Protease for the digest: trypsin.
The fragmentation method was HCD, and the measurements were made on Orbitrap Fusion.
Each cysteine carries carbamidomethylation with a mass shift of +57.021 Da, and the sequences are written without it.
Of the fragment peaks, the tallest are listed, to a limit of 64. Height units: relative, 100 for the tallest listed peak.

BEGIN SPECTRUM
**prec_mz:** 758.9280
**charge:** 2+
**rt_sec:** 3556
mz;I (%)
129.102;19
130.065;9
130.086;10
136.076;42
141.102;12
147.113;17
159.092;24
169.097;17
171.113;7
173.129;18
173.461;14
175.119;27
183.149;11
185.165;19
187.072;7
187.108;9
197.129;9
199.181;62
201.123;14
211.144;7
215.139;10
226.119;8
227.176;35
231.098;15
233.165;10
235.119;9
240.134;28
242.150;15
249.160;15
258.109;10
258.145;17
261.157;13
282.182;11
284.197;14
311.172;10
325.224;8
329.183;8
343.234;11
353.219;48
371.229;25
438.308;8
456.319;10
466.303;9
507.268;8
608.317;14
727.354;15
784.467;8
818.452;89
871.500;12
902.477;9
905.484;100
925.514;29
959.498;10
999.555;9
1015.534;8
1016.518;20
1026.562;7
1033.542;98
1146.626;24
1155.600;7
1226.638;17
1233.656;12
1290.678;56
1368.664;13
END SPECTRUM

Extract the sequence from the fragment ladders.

For the precursor at m/z 758.9280 in charge state 2+, the neutral mass is 1515.841 Da.

y ions read from the C-terminal end; the starting point is water plus a proton (19.018):
y1 175.119: +156.101 = R
y? 507.268: +332.149 = a stretch that the mass alone does not identify
y? 608.317: +101.049 = T
y? 818.452: +210.135 = a gap consistent with L/I + P
y? 905.484: +87.032 = S
y? 1033.542: +128.058 = Q
y? 1146.626: +113.084 = L/I
y? 1233.656: +87.030 = S
y? 1290.678: +57.022 = G
From: last y ion; to: whole peptide (MH+); difference: 226.17 = perhaps L/I + L/I

b series read N-terminus first; origin at a proton (1.007):
b2 227.176: +226.169 = perhaps L/I + L/I
b3 284.197: +57.021 = G
b4 371.229: +87.032 = S

From these steps alone: [226.169 Da]GSLQS[210.135 Da]T[332.149 Da]R. Mass does not tell L from I, so L stands for either.

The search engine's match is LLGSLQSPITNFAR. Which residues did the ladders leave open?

226.169 Da is LL, whose residues add up to 226.168.
210.135 Da is PI, whose residues add up to 210.137.
332.149 Da is NFA, whose residues add up to 332.148.
Calculated mass 1515.841 Da; observed 1515.841 Da.

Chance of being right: 99%
Matched peaks: 171.113 = int LG | 173.129 = int SL-CO | 175.119 = y1+ | 183.149 = int PI-CO | 197.129 = int IT-H2O | 199.181 = a2+ | 201.123 = int SL | 211.144 = int PI | 215.139 = int IT | 227.176 = b2+ | 240.134 = int LGS-H2O | 242.150 = int LQ | 258.145 = int LGS | 284.197 = b3+ | 311.172 = int SLQ-H2O | 329.183 = int SLQ | 343.234 = a4+ | 353.219 = b4-H2O+ | 371.229 = b4+ | 466.303 = b5-H2O+ | 507.268 = y4+ | 608.317 = y5+ | 818.452 = y7+ | 905.484 = y8+ | 1015.534 = y9-H2O+ | 1016.518 = y9-NH3+ | 1033.542 = y9+ | 1146.626 = y10+ | 1233.656 = y11+ | 1290.678 = y12+